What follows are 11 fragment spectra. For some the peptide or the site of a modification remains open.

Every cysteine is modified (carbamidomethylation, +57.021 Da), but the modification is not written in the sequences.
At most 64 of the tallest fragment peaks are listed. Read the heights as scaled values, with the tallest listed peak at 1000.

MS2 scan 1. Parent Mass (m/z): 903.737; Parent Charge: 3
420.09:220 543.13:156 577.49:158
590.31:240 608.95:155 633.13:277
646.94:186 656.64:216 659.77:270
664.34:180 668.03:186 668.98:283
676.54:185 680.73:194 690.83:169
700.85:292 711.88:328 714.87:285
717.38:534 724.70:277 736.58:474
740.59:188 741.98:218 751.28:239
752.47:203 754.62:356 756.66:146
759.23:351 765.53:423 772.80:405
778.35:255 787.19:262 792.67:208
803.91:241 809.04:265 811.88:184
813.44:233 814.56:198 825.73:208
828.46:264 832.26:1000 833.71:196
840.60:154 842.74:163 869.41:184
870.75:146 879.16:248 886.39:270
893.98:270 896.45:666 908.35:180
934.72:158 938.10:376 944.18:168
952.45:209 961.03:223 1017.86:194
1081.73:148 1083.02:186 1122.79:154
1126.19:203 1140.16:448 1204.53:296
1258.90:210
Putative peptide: EDGEDENEEGTASEHGGQNK(+8)EPAK(+8)K(+8) - very high
Matched intensity: 22%; Bond coverage: 8 of 24; Residues the ladder does not order: E1-G3, D5-E6, G10-A12, S13-E21, P22-K25
Ions assigned:
717.38 → y13^2
832.26 → y16^2
896.45 → y17^2
961.03 → y18^2
1017.86 → y19^2
1126.19 → b21^2
1140.16 → y21^2
1204.53 → y22^2

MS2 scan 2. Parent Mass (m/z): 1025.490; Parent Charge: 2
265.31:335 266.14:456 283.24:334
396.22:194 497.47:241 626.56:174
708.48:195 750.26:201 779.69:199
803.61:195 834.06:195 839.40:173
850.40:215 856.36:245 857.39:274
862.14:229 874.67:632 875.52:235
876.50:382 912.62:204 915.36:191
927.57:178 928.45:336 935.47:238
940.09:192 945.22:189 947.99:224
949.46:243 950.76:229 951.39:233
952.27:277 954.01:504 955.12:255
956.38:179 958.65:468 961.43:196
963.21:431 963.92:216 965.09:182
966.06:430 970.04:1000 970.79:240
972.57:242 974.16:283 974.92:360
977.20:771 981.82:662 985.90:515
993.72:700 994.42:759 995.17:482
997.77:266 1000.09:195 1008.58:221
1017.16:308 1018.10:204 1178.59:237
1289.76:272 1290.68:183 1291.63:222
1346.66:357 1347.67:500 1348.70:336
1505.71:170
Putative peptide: not identified

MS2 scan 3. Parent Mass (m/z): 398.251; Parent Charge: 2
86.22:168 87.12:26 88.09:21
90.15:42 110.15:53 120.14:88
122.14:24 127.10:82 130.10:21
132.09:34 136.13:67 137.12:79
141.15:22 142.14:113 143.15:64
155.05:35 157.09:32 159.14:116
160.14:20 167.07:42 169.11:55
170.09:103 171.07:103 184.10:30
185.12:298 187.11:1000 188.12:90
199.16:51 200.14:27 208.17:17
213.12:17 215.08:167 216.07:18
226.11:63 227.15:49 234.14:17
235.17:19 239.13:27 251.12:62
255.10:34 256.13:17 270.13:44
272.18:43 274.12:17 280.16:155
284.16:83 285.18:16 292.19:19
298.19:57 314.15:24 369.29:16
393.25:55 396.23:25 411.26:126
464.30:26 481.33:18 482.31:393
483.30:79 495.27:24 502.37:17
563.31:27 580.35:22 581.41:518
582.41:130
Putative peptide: DVVALIR(+10) - very high
Matched intensity: 60%; Bond coverage: 5 of 6; Residues the ladder does not order: D1-V2
Ions assigned:
86.22 → immonium L/I
167.07 → y1-H2O
185.12 → y1
187.11 → a2
215.08 → b2
280.16 → y2-H2O
298.19 → y2
314.15 → b3
393.25 → y3-H2O
411.26 → y3
482.31 → y4
483.30 → y4 M+1
581.41 → y5
582.41 → y5 M+1

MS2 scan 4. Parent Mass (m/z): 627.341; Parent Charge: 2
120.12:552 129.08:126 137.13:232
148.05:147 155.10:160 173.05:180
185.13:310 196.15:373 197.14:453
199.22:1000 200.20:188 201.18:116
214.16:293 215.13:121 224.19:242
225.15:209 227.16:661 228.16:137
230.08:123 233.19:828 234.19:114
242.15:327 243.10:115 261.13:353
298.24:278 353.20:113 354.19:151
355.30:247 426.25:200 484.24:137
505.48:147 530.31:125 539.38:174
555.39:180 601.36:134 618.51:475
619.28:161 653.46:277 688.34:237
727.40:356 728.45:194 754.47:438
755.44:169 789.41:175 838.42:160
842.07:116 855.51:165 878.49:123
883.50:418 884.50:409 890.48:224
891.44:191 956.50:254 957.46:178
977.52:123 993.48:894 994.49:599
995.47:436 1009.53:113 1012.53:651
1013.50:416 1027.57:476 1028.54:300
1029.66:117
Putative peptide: QLEETNLQLR(+10) - very high
Matched intensity: 30%; Bond coverage: 8 of 9; Residues the ladder does not order: Q1-L2
Ions assigned:
185.13 → y1
214.16 → a2
224.19 → b2-H2O
242.15 → b2
298.24 → y2
353.20 → b3-H2O
354.19 → b3-NH3
426.25 → y3
539.38 → y4
601.36 → b5
618.51 → prec-H2O^2
653.46 → y5
754.47 → y6
755.44 → y6 M+1
883.50 → y7
956.50 → b8
957.46 → b8 M+1
1012.53 → y8
1013.50 → y8 M+1

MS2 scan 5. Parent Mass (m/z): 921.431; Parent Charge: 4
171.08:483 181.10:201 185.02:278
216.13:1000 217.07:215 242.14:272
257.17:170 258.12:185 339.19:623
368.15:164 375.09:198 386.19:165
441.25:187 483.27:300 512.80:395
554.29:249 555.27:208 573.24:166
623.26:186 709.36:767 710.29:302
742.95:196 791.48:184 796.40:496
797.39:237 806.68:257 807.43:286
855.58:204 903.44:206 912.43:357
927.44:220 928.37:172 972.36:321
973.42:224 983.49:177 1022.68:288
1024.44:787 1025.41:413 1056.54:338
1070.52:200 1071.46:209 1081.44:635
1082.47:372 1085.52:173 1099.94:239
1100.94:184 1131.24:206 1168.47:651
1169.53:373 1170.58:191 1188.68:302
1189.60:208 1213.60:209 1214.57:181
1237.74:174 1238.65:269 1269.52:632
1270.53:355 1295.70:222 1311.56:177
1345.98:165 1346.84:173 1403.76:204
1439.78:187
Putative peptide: GLSQMTTSADTDVDTSK(+8)DK(+8)TESVTSGPMSPEGSPSK(+8) - very high
Matched intensity: 58%; Bond coverage: 20 of 35; Residues the ladder does not order: G1-L2, T7-A9, D12-V13, T15-V23, P30-E31, G32-S33, S35-K36
Ions assigned:
171.08 → b2
242.14 → y2
258.12 → b3
339.19 → y3
368.15 → b4-H2O
386.19 → b4
483.27 → y5
512.80 → y10^2
709.36 → y7
710.29 → y7 M+1
796.40 → y8
797.39 → y8 M+1
927.44 → y9
1022.68 → y30^3
1024.44 → y10
1025.41 → y10 M+1
1056.54 → y31^3
1071.46 → y21-H2O^2
1081.44 → y11
1082.47 → y11 M+1
1099.94 → y32^3
1131.24 → y22^2
1168.47 → y12
1169.53 → y12 M+1
1188.68 → y23^2
1269.52 → y13
1270.53 → y13 M+1
1295.70 → y25^2
1345.98 → y26^2
1403.76 → y27^2

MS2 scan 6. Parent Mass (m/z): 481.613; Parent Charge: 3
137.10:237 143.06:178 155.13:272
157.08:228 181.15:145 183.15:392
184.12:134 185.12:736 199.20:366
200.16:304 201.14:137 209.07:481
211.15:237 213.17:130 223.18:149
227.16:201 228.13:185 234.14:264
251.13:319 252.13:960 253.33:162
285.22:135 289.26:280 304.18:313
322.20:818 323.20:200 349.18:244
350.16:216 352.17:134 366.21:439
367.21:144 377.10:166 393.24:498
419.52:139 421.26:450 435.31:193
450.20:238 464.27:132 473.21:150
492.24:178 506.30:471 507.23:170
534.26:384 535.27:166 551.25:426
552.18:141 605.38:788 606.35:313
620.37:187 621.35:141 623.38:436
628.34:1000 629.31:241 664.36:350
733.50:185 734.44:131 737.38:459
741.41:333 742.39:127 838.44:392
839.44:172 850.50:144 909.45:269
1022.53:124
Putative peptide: VLAHLAPLFDNPK(+8) - very high
Matched intensity: 46%; Bond coverage: 9 of 12; Residues the ladder does not order: V1-L2, A3-H4, F9-D10
Ions assigned:
137.10 → y1-H2O
155.13 → y1
185.12 → a2
211.15 → b4^2
213.17 → b2
234.14 → y2-H2O
252.13 → y2
349.18 → y3-NH3
352.17 → b7^2
366.21 → y3
367.21 → y3 M+1
421.26 → b4
464.27 → y4-NH3
534.26 → b5
535.27 → b5 M+1
605.38 → b6
606.35 → b6 M+1
628.34 → y5
629.31 → y5 M+1
741.41 → y6
742.39 → y6 M+1
838.44 → y7
839.44 → y7 M+1
909.45 → y8
1022.53 → y9

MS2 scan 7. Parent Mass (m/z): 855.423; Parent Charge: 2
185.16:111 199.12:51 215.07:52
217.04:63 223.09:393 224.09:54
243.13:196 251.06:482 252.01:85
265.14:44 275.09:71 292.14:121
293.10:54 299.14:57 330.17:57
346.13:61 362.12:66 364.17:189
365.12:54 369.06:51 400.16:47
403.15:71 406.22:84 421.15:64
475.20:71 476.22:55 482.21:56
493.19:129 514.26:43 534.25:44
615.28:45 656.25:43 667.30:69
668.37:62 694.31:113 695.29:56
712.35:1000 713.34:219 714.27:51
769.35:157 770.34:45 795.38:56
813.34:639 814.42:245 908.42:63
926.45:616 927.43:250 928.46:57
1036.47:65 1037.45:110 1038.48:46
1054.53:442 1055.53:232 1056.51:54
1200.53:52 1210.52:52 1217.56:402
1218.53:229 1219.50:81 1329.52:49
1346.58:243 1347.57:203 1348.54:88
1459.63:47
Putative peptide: SYIEYQLTPTNTNR(+10) - very high
Matched intensity: 77%; Bond coverage: 12 of 13; Residues the ladder does not order: S1-Y2
Ions assigned:
185.16 → y1
223.09 → a2
251.06 → b2
299.14 → y2
346.13 → b3-H2O
364.17 → b3
365.12 → b3 M+1
400.16 → y3
475.20 → b4-H2O
493.19 → b4
514.26 → y4
615.28 → y5
656.25 → b5
694.31 → y6-H2O
712.35 → y6
713.34 → y6 M+1
795.38 → y7-H2O
813.34 → y7
814.42 → y7 M+1
908.42 → y8-H2O
926.45 → y8
927.43 → y8 M+1
1036.47 → y9-H2O
1037.45 → y9-NH3
1038.48 → y9-NH3 M+1
1054.53 → y9
1055.53 → y9 M+1
1200.53 → y10-NH3
1217.56 → y10
1218.53 → y10 M+1
1329.52 → y11-NH3
1346.58 → y11
1347.57 → y11 M+1
1459.63 → y12

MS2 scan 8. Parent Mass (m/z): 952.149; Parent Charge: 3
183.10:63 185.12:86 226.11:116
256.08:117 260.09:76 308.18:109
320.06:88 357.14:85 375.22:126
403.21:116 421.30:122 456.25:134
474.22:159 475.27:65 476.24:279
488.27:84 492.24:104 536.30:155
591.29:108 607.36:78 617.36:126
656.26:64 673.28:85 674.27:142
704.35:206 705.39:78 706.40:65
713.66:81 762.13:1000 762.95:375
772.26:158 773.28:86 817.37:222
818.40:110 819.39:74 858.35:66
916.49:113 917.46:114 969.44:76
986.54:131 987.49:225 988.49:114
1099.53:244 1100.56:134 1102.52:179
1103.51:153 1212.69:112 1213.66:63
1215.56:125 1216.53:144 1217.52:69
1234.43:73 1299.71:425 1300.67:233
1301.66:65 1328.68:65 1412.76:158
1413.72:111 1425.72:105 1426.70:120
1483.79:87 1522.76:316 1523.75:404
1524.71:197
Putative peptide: SNDPQMVAENFVPPLLDAVLIDYQR(+10) - very high
Matched intensity: 46%; Bond coverage: 15 of 24; Residues the ladder does not order: S1-M6, A8-F11, Y23-Q24
Ions assigned:
185.12 → y1
476.24 → y3
591.29 → y4
617.36 → b11^2
656.26 → b6-NH3
673.28 → b6
704.35 → y5
705.39 → y5 M+1
713.66 → y12^2
762.13 → y13^2
772.26 → b7
773.28 → b7 M+1
817.37 → y6
818.40 → y6 M+1
916.49 → y7
969.44 → y8-H2O
987.49 → y8
988.49 → y8 M+1
1102.52 → y9
1103.51 → y9 M+1
1215.56 → y10
1216.53 → b11-NH3
1217.52 → b11-NH3 M+1
1328.68 → y11
1425.72 → y12
1522.76 → y13

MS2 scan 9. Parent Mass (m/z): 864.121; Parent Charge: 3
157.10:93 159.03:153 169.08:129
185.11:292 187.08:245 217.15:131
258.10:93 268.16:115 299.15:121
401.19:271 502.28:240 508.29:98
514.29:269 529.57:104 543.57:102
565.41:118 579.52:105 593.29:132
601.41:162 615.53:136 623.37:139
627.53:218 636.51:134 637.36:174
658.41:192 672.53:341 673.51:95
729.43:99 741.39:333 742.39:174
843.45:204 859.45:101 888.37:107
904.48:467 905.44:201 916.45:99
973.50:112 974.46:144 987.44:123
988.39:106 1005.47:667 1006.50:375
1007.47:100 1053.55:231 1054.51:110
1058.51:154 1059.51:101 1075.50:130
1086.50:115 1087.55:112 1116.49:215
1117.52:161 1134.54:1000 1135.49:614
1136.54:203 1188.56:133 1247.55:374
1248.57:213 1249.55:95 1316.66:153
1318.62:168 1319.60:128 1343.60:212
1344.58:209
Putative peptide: VSVGIHK(+8)EDIDAAIETYNLLSER(+10) - very high
Matched intensity: 64%; Bond coverage: 14 of 22; Residues the ladder does not order: V1-S2, V3-H6, E8-D9, I10-D11, N18-L19, S21-E22
Ions assigned:
159.03 → a2
169.08 → b2-H2O
185.11 → y1
187.08 → b2
258.10 → a3 or y4^2
268.16 → b3-H2O
401.19 → y3
514.29 → y4
529.57 → b15^3
593.29 → b6
601.41 → b11^2
672.53 → b13^2
729.43 → b7
741.39 → y6
742.39 → y6 M+1
904.48 → y7
905.44 → y7 M+1
916.45 → b17-H2O^2
973.50 → b9
1005.47 → y8
1006.50 → y8 M+1
1086.50 → b10 or b20-H2O^2
1116.49 → y9-H2O
1134.54 → y9
1135.49 → y9 M+1
1247.55 → y10
1248.57 → y10 M+1
1318.62 → y11
1319.60 → y11 M+1
1343.60 → b13
1344.58 → b13 M+1

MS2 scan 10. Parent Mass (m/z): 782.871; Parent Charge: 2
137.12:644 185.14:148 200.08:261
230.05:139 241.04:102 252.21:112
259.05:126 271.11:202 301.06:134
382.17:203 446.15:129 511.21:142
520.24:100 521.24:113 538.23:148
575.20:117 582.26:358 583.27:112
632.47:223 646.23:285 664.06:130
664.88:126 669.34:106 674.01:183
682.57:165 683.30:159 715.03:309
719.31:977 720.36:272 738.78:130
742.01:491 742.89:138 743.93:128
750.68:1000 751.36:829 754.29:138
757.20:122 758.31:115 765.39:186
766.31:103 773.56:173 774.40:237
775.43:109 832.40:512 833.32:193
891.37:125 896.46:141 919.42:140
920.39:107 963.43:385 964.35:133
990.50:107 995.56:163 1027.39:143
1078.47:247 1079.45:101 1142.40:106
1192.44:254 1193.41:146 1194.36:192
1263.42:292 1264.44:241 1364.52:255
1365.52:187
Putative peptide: K(+8)TANDMIHAENM(ox)R(+10) - very high
Matched intensity: 16%; Bond coverage: 8 of 12; Residues the ladder does not order: T2-N4, I7-H8, N11-M12
Ions assigned:
185.14 → y1
446.15 → y3
520.24 → b5-H2O
521.24 → b5-NH3
538.23 → b5
575.20 → y4
646.23 → y5
669.34 → b6
715.03 → y12^2
765.39 → b7-NH3 or y6-H2O
896.46 → y7
919.42 → b8
990.50 → b9
1027.39 → y8
1142.40 → y9

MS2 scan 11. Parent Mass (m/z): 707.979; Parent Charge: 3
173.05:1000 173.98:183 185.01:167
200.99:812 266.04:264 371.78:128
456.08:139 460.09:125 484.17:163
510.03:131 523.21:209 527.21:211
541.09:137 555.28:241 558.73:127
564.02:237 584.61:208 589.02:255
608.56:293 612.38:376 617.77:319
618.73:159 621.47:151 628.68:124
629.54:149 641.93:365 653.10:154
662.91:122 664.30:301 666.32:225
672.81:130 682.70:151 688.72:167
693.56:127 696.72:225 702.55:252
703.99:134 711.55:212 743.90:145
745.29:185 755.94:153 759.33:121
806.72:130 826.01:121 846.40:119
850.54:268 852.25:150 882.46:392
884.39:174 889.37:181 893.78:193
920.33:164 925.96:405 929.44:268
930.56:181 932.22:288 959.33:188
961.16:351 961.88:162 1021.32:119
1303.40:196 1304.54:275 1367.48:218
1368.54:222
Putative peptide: no reliable match

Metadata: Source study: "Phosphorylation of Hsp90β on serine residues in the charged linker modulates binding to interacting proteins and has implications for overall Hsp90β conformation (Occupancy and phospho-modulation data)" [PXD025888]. The sample material stems from Homo sapiens. Instrument | Orbitrap Fusion. Low-resolution MS/MS; allow 0.5 m/z on fragment masses.